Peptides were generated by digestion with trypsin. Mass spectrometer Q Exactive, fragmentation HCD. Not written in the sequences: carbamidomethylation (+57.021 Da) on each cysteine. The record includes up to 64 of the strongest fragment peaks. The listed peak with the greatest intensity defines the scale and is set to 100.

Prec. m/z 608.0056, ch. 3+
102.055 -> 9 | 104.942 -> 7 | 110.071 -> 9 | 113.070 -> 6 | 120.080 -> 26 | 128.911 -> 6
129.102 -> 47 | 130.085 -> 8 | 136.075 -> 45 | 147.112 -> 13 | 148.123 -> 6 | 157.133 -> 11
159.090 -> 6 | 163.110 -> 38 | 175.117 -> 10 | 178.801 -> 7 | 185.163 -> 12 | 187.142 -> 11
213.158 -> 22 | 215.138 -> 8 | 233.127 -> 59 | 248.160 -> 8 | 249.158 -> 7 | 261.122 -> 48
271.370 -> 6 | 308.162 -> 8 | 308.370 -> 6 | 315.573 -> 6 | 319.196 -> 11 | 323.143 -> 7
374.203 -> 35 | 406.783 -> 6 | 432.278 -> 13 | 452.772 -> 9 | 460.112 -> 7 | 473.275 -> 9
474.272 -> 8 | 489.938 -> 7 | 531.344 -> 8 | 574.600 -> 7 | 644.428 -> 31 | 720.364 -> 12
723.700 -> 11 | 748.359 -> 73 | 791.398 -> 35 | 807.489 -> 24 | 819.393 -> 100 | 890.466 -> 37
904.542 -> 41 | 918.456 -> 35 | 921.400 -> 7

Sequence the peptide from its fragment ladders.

Precursor (3+) at m/z 608.0056: neutral mass 1820.995 Da.

y series (read from the C-terminus; start 19.018, water plus a proton):
y1 147.112: +128.094 = K
y2 248.160: +101.048 = T
y3 319.196: +71.036 = A
y4 432.278: +113.082 = L/I
y5 531.344: +99.066 = V
y6 644.428: +113.084 = L/I
y7 807.489: +163.061 = Y
y8 904.542: +97.053 = P
Gap between the last y ion and the whole peptide (MH+): 917.46 = an open gap

b-ion ladder, read starting at the N-terminus, from a single proton (1.007):
b ion 748.359: +747.352 = an open gap
b ion 819.393: +71.034 = A
b ion 918.456: +99.063 = V

The steps fix [747.352 Da]AVPYLVLATK, where a mass stands for residues that they leave open. Each L may be isoleucine.

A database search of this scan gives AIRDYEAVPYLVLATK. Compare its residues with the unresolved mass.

747.352 = AIRDYE (calculated 747.355)
The peptide's calculated mass is 1821.004 Da.

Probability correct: 0.99
Identified fragments: imm(E) 102.06, y(1)-H2O 129.10, y(1)-NH3 130.09, imm(Y) 136.08, y(1) 147.11, a(2) 157.13, LV-CO internal 185.16, LV internal 213.16, PY-CO internal 233.13, y(2) 248.16, PY internal 261.12, y(3) 319.20, PYL internal 374.20, y(4) 432.28, y(8)++ 452.77, VPYL internal 473.28, y(5) 531.34, y(6) 644.43, a(6) 720.36, b(6) 748.36, a(7) 791.40, y(7) 807.49, b(7) 819.39, a(8) 890.47, y(8) 904.54, b(8) 918.46